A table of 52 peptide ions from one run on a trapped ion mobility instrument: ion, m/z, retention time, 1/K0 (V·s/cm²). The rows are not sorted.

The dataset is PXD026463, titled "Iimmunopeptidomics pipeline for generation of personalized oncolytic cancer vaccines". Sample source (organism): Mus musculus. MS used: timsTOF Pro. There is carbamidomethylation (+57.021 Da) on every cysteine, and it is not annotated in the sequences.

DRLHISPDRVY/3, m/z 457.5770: 14.4 min, 1/K0 0.798
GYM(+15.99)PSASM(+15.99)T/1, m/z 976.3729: 11.1 min, 1/K0 0.823
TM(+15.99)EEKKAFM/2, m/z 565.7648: 9.3 min, 1/K0 0.925
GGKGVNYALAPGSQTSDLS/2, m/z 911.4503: 17.2 min, 1/K0 1.134
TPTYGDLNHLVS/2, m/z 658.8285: 20.0 min, 1/K0 0.946
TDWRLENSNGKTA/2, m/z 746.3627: 12.0 min, 1/K0 1.008
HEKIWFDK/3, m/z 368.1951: 11.9 min, 1/K0 0.745
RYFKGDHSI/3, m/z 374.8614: 9.1 min, 1/K0 0.732
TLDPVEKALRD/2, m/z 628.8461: 16.6 min, 1/K0 0.954
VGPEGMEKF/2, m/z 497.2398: 15.9 min, 1/K0 0.821
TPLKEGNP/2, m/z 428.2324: 8.1 min, 1/K0 0.776
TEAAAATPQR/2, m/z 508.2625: 2.7 min, 1/K0 0.826
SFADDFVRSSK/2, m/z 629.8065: 16.4 min, 1/K0 0.986
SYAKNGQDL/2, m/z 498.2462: 8.9 min, 1/K0 0.867
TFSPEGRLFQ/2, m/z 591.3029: 19.7 min, 1/K0 0.915
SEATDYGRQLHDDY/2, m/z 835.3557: 14.1 min, 1/K0 1.080
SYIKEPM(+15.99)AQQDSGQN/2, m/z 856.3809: 11.9 min, 1/K0 1.091
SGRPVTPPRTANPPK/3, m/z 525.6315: 9.1 min, 1/K0 0.911
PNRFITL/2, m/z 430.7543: 19.7 min, 1/K0 0.801
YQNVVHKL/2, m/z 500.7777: 12.0 min, 1/K0 0.863
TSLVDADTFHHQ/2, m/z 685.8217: 14.9 min, 1/K0 1.051
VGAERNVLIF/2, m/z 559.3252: 22.4 min, 1/K0 0.872
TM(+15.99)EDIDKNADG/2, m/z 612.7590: 9.2 min, 1/K0 0.904
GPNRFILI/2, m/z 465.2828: 23.1 min, 1/K0 0.849
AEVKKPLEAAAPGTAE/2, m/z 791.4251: 12.2 min, 1/K0 1.069
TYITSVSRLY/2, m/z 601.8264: 20.2 min, 1/K0 0.942
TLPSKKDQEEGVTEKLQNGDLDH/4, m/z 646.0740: 13.2 min, 1/K0 0.948
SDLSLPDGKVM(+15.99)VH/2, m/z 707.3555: 16.4 min, 1/K0 1.030
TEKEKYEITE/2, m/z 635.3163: 10.3 min, 1/K0 0.959
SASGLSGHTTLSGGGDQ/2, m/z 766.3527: 12.0 min, 1/K0 1.033
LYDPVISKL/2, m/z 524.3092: 22.2 min, 1/K0 0.886
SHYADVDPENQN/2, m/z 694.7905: 11.9 min, 1/K0 0.974
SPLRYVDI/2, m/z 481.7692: 20.1 min, 1/K0 0.843
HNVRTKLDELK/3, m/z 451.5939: 9.2 min, 1/K0 0.783
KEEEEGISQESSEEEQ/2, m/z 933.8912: 11.1 min, 1/K0 1.115
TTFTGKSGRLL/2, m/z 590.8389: 13.1 min, 1/K0 0.979
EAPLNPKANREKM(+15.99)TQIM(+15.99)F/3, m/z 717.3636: 14.2 min, 1/K0 0.952
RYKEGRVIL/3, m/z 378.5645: 10.1 min, 1/K0 0.734
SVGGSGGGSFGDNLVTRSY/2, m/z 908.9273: 19.5 min, 1/K0 1.115
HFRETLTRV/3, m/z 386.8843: 10.7 min, 1/K0 0.743
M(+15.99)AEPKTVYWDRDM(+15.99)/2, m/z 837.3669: 13.8 min, 1/K0 1.094
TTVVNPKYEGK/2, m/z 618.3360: 12.7 min, 1/K0 1.010
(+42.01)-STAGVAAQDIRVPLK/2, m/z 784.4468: 20.7 min, 1/K0 1.147
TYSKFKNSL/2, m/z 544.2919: 10.8 min, 1/K0 0.910
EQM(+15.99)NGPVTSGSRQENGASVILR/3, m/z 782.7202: 14.3 min, 1/K0 0.970
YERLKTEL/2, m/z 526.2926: 15.3 min, 1/K0 0.914
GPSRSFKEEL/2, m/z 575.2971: 12.8 min, 1/K0 0.920
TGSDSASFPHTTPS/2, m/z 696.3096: 13.1 min, 1/K0 0.976
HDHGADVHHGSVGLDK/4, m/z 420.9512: 3.5 min, 1/K0 0.761
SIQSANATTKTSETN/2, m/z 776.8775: 9.3 min, 1/K0 1.030
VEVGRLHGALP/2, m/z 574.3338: 15.3 min, 1/K0 0.939
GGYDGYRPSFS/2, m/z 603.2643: 16.5 min, 1/K0 0.915